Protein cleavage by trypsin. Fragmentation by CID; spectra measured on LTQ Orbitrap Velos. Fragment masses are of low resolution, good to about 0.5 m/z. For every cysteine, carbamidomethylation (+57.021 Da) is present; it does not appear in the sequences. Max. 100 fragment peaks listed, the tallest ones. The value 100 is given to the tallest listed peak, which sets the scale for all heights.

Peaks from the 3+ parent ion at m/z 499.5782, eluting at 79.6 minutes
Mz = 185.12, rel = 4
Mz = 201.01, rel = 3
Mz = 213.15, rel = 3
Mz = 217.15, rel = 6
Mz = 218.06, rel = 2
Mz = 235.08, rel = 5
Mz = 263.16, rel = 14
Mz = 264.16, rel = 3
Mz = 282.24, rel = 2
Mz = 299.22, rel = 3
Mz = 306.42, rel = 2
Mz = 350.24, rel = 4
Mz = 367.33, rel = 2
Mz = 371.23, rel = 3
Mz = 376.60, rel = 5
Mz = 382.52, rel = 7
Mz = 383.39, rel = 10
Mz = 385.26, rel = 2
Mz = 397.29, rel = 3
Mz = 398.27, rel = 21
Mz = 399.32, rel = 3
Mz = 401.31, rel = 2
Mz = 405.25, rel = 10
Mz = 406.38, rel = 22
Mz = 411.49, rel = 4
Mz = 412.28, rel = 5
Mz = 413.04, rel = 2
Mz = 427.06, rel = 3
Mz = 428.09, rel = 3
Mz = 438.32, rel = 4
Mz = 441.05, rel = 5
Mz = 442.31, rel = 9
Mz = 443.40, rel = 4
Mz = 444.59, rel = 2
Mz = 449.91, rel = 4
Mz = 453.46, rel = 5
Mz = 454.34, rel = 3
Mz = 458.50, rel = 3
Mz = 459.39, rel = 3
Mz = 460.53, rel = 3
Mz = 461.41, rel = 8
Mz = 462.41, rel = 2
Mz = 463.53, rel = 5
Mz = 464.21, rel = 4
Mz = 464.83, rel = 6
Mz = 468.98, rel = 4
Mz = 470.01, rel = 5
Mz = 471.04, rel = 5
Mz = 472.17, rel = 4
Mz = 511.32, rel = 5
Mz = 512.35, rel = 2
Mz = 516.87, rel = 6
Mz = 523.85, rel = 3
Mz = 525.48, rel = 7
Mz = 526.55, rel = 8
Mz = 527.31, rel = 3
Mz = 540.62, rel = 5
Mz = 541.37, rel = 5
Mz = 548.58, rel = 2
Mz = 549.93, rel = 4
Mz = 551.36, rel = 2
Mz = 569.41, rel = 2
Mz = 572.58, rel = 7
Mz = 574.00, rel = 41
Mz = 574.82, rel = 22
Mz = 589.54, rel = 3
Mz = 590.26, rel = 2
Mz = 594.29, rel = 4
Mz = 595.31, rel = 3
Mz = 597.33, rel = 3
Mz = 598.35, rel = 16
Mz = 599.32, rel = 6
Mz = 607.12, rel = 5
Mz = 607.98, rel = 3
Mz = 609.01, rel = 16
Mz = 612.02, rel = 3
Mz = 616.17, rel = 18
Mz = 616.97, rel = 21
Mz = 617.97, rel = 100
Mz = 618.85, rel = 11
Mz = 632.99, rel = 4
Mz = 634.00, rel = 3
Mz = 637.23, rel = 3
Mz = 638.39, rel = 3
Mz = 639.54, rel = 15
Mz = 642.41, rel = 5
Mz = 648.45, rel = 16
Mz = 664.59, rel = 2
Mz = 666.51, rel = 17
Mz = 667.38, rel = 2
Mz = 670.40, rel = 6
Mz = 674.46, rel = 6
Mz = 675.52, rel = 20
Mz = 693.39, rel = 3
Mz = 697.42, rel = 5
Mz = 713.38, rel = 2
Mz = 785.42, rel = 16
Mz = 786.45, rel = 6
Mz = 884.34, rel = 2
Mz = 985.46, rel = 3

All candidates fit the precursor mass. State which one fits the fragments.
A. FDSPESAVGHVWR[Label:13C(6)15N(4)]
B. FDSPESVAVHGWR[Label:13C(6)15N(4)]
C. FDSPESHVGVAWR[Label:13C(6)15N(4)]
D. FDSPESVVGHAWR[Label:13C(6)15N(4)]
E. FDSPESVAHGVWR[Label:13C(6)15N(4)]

The answer is C.

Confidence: 99%
Peaks accounted for:
  185.12 y1
  263.16 b2
  350.24 b3
  371.23 y2
  383.39 y10+++
  442.31 y3
  541.37 y4
  574.00 y10++
  598.35 y5
  599.32 y5 M+1
  609.01 y11-H2O++
  617.97 y11++
  666.51 y12-H2O++
  675.52 y12++
  697.42 y6